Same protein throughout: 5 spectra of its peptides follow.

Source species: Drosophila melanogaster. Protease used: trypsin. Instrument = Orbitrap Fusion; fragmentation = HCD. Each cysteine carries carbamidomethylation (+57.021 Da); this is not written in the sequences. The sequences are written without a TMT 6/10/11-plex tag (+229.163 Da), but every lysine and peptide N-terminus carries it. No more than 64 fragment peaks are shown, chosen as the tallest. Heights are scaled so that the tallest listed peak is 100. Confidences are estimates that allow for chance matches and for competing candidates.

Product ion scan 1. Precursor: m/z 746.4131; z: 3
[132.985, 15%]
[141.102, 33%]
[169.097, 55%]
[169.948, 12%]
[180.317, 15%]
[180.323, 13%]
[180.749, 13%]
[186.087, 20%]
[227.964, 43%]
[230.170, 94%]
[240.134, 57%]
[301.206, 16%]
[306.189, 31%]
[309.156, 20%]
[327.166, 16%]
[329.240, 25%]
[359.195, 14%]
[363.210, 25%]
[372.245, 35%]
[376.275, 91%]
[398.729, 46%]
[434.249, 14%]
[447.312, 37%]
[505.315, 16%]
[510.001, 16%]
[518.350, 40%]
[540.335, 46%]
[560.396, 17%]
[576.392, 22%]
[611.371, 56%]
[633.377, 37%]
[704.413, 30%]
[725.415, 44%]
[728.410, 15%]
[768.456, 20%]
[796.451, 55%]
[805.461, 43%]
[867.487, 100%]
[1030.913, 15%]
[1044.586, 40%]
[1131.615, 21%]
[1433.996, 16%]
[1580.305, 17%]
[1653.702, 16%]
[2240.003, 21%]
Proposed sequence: AAPAANAAPAASPAATADAAK (0.99)
Matched peaks:
ion	m/z
b8	867.49
whole tag	230.17
y1	376.28
int APA	240.13
b5	611.37
int AP	169.10
b7	796.45
b4	540.34
b6	725.42
y6	805.46
y3	518.35
y9	1044.59
y2	447.31
y4	633.38
b2	372.25
int AP-CO	141.10
y5	704.41
y10	1131.62
int AN	186.09
a7	768.46
b1	301.21
int PAAS	327.17

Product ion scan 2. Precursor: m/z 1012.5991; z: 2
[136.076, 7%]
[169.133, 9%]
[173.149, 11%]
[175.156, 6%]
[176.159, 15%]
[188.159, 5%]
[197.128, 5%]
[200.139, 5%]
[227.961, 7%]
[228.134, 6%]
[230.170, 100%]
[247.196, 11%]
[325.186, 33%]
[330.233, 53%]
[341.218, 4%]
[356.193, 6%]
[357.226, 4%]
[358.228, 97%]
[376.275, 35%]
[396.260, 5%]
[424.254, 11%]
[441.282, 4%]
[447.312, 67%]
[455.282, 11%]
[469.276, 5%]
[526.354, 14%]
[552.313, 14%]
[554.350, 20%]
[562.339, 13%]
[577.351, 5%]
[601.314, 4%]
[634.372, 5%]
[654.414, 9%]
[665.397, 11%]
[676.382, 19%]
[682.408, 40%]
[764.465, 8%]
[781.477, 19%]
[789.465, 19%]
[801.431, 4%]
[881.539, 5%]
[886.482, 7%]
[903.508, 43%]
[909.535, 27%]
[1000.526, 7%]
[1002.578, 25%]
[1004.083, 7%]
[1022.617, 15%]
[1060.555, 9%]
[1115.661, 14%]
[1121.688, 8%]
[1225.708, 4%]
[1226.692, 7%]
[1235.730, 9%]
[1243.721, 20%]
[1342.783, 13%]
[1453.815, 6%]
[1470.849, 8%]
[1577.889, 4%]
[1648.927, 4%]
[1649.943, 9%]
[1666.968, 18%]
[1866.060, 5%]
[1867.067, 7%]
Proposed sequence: QPVQVQLVNLNDAK (0.99)
Matched peaks:
ion	m/z
whole tag	230.17
b1	358.23
y2	447.31
a1	330.23
y6	903.51
b4	682.41
y1	376.28
int PVQ	325.19
b6	909.54
y7	1002.58
b3	554.35
y9	1243.72
b5	781.48
y4	676.38
y5	789.47
y13	1666.97
b7	1022.62
int PVQVQ	552.31
a3	526.35
y8	1115.66
y10	1342.78
y3	562.34
int PVQV	424.25
int PVQVQL	665.40
b2	455.28
b9	1235.73
a4	654.41
int PV-CO	169.13
y13-NH3	1649.94
y11	1470.85
b8	1121.69
p-NH3++	1004.08
y6-NH3	886.48
y9-NH3	1226.69
int VQ	228.13
y11-NH3	1453.82
int QVQ	356.19
a6	881.54
int PV	197.13
int QVQL	469.28
int VQ-CO	200.14
b12	1577.89
y9-H2O	1225.71
int VQL	341.22
b13	1648.93

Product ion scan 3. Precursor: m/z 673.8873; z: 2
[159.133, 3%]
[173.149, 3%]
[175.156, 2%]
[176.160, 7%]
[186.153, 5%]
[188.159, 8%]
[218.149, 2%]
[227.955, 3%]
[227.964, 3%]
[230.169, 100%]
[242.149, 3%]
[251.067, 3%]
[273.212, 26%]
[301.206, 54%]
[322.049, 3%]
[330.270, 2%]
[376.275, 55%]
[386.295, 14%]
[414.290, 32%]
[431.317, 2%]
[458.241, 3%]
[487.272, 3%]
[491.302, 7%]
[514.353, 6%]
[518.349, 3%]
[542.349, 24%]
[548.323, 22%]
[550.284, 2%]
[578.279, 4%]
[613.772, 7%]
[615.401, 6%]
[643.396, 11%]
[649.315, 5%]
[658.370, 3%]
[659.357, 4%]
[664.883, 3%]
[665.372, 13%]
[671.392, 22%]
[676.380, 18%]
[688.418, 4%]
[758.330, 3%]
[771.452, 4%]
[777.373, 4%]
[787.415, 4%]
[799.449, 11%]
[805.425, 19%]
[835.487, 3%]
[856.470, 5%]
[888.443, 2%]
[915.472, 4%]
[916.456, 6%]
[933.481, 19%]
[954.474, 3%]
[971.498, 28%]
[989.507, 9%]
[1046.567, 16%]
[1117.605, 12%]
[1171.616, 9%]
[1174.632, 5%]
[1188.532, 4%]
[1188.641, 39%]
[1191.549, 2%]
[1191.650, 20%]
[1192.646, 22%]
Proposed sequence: AIQEQGDK (0.99)
Matched peaks:
ion	m/z
whole tag	230.17
y1	376.28
b1	301.21
b2	414.29
b7	971.50
a1	273.21
b3	542.35
y3	548.32
b4	671.39
y6	933.48
y5	805.43
y4	676.38
y7	1046.57
a2	386.30
p-NH3++	665.37
b5	799.45
a4	643.40
y2	491.30
a3	514.35
y6-NH3	916.46
b6	856.47
y5-H2O	787.42
y4-NH3	659.36
y6-H2O	915.47
a5	771.45
int IQ	242.15
y6-H2O++	458.24
b7-NH3	954.47
p-H2O++	664.88
y4-H2O	658.37

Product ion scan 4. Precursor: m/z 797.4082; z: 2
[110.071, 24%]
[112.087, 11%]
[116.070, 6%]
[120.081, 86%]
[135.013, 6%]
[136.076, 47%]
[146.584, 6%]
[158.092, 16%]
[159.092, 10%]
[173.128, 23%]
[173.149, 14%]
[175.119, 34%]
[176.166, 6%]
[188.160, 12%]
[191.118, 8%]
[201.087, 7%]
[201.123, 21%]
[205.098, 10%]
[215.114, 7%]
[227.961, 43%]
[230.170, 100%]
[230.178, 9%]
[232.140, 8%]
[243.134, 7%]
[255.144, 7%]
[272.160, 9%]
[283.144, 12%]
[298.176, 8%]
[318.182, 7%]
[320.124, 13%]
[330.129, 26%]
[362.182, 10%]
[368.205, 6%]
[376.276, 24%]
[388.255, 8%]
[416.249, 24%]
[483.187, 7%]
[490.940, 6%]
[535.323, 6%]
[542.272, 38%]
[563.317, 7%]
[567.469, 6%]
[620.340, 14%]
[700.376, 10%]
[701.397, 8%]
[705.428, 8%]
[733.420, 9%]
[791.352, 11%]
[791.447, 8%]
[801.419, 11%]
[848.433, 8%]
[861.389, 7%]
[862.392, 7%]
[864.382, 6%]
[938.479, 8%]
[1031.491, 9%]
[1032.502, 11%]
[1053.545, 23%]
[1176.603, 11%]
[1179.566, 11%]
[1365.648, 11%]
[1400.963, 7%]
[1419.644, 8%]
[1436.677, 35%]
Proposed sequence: WFGIGFDYFGR (0.99)
Matched peaks:
ion	m/z
whole tag	230.17
imm(F)	120.08
imm(Y)	136.08
y4	542.27
y1	175.12
b1	416.25
y1-NH3	158.09
b3	620.34
int GFD	320.12
imm(R-NH3)	112.09
y9 isotope	1032.50
y3-NH3	362.18
imm(W)	159.09
y9	1031.49
b4	733.42
y2	232.14
a1	388.26
a4	705.43
y2-NH3	215.11
b2	563.32
int FGI	318.18
y7	861.39
int GFDY	483.19
a2	535.32

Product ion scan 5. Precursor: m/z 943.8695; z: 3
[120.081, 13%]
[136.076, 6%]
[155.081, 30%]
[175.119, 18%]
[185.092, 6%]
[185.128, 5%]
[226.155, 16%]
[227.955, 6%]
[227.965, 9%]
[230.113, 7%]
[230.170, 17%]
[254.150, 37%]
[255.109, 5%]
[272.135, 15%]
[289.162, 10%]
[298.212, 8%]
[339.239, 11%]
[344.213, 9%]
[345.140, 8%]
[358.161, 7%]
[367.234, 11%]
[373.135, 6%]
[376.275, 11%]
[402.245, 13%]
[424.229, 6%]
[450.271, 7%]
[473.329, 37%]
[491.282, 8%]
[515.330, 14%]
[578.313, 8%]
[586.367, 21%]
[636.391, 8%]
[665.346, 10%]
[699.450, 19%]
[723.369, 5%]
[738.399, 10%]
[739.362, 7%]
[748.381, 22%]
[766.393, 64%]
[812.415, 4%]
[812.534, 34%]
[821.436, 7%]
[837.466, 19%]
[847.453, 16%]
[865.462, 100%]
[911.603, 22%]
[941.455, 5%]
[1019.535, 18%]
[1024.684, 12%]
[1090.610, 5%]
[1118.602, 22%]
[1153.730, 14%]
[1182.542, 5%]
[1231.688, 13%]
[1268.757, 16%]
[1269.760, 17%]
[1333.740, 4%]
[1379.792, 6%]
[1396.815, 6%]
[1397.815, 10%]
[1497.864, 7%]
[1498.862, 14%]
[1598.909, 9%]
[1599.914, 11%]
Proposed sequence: NFSSTVPGVITTQDELVLLALINR (0.99)
Matched peaks:
ion	m/z
b6	865.46
b5	766.39
int VPG	254.15
y7	812.53
int PG	155.08
b9	1118.60
b5-H2O	748.38
y8	911.60
y5	586.37
y6	699.45
a6	837.47
y1	175.12
b8	1019.54
y11 isotope	1269.76
whole tag	230.17
y11	1268.76
b6-H2O	847.45
y2-NH3	272.14
y4	515.33
y10	1153.73
y3	402.25
imm(F)	120.08
b10	1231.69
y9	1024.68
y14 isotope	1599.91
int PGVI	367.23
b4	665.35
a5	738.40
y2	289.16
y14	1598.91
b1	344.21
int LLA	298.21
b3	578.31
int TQD	345.14
b2	491.28
int DEL	358.16
int TQ	230.11
y13	1497.86
y12-NH3	1379.79
y12	1396.82
int QDE	373.14
int LA	185.13
a9	1090.61

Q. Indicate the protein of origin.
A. Methionine--tRNA ligase, cytoplasmic (MetRS, A1ZBE9).

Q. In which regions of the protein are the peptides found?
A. QPVQVQLVNLNDAK (24-37), WFGIGFDYFGR (336-346), NFSSTVPGVITTQDELVLLALINR (656-679), AIQEQGDK (898-905), AAPAANAAPAASPAATADAAK (942-962).

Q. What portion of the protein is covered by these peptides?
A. Coverage by residue: 78 of 1022 (8%).